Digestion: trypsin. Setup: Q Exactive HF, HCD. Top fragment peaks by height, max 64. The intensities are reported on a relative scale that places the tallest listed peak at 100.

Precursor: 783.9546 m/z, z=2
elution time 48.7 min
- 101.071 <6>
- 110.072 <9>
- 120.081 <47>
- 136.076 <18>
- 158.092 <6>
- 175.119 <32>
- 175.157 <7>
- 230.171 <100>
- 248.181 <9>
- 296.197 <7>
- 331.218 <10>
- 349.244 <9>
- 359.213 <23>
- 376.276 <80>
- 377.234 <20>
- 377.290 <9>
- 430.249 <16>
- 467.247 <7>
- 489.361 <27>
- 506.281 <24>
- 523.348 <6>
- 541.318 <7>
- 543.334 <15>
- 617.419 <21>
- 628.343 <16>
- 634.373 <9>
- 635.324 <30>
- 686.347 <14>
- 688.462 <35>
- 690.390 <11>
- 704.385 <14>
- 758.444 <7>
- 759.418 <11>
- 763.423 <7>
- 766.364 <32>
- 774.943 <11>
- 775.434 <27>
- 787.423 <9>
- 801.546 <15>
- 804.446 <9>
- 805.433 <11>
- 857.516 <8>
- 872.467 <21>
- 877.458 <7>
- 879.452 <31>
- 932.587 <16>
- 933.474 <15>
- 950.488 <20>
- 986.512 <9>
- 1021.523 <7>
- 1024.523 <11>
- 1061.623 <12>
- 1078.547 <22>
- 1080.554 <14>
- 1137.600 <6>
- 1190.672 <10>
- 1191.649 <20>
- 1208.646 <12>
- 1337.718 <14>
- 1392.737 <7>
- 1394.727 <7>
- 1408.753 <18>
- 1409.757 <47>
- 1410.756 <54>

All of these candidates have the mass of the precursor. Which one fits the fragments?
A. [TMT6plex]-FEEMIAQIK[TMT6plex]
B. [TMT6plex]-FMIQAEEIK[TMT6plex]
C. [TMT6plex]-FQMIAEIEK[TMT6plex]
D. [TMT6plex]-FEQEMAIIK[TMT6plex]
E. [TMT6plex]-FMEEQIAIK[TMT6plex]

Final answer: A, [TMT6plex]-FEEMIAQIK[TMT6plex]. Matches (b and y ions) = 16 for A, 6 for B, 4 for C, 8 for D and 8 for E.

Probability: 99%
Assigned peaks:
m/z 101.071: immonium Q
m/z 120.081: immonium F
m/z 230.171: whole tag
m/z 349.244: a1
m/z 376.276: y1
m/z 377.234: b1
m/z 489.361: y2
m/z 506.281: b2
m/z 617.419: y3
m/z 635.324: b3
m/z 688.462: y4
m/z 766.364: b4
m/z 774.943: p-H2O++
m/z 775.434: p-NH3++
m/z 801.546: y5
m/z 879.452: b5
m/z 932.587: y6
m/z 950.488: b6
m/z 1061.623: y7
m/z 1078.547: b7
m/z 1190.672: y8
m/z 1191.649: b8